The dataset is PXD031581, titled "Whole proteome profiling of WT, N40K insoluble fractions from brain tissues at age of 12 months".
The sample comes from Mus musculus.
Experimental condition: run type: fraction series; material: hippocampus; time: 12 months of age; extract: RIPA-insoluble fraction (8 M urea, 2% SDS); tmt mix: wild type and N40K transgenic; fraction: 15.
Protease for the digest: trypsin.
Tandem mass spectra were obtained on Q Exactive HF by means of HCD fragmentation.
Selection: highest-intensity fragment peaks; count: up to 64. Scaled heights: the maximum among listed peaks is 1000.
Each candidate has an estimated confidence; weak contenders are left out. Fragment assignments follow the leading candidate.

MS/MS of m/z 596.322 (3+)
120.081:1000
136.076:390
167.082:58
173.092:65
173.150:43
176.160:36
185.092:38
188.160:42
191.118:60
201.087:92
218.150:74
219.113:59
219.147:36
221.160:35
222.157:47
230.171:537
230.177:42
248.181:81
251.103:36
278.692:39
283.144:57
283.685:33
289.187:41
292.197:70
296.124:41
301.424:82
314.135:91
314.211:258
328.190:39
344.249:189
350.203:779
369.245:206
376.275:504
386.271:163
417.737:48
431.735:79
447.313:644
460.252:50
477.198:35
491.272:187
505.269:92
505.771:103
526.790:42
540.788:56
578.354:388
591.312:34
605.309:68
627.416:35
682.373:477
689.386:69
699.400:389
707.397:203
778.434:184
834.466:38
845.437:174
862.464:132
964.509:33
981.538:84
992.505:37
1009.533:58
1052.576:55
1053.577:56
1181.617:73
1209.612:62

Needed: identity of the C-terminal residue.
It is lysine (K).

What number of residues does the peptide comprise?
The peptide has 11 residues.

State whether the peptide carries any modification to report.
Yes. The peptide carries the following: a TMT 6/10/11-plex tag on the N-terminus and a TMT 6/10/11-plex tag on K11.

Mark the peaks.
Imm-F = 120.081 | Imm-Y = 136.076 | int(AE-CO) = 173.092 | int(FA-CO) = 191.118 | int(AE) = 201.087 | int(FA) = 219.113 | whole tag = 230.171 | b3-H2O^2+ = 283.685 | int(PTD-H2O) = 296.124 | int(PTD) = 314.135 | b4^2+ = 350.203 | y1 = 376.275 | b1 = 386.271 | b5^2+ = 431.735 | y2 = 447.313 | int(PTDY) = 477.198 | b6^2+ = 505.269 | b6^2+ isotope = 505.771 | b7^2+ = 540.788 | y3 = 578.354 | b8^2+ = 605.309 | b4-NH3 = 682.373 | y4-H2O = 689.386 | b4 = 699.400 | y4 = 707.397 | y5 = 778.434 | a5 = 834.466 | b5-NH3 = 845.437 | b5 = 862.464 | a6 = 981.538 | b6-NH3 = 992.505 | b6 = 1009.533 | a8 = 1181.617 | b8 = 1209.612

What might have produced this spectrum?
[+229.1629]-RPTDYFAEMAK[+229.1629]
Posterior probability: 0.99